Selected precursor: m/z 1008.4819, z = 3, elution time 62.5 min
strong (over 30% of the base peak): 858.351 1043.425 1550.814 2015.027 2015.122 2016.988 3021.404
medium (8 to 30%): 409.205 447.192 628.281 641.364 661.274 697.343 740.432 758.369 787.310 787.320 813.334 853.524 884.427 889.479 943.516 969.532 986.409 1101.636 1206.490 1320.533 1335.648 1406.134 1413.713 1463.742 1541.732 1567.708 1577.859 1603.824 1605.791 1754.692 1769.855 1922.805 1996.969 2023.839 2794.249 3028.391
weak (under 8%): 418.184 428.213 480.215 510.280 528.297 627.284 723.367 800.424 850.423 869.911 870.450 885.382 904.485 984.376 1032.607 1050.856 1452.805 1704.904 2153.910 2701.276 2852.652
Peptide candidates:
1. LVPYGPLLFTPAMM[+15.9949]GVNYGQAC[+57.0215]FEGM[+15.9949]K	tentative, 60%
2. LVPYGPLLFTPAM[+15.9949]MGVNYGQAC[+57.0215]FEGM[+15.9949]K	doubtful, 35%
Too few site-determining ions to place the modification firmly.
Observed mass: 3022.424 Da
Labelled peaks (first sequence): 480.215 y4, 627.284 y5, 787.310 y6, 858.351 y7, 986.409 y8, 1043.425 y9, 1206.490 y10, 1320.533 y11, 1754.692 y15, 1922.805 y17, 2023.839 y18, 1406.134 y25++, 740.432 b7, 853.524 b8, 1101.636 b10, 2153.910 y19-NH3, 2794.249 y25-NH3, 641.364 internal PYGPLL

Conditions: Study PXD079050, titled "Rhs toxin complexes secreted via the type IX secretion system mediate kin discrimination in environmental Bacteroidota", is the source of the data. The sample is from Chryseobacterium nematophagum. Conditions of this sample: material: culture supernatant (secreted proteins); time: overnight culture; extract: TCA precipitation. Proteolytic enzyme: trypsin. Analysis was carried out on timsTOF HT.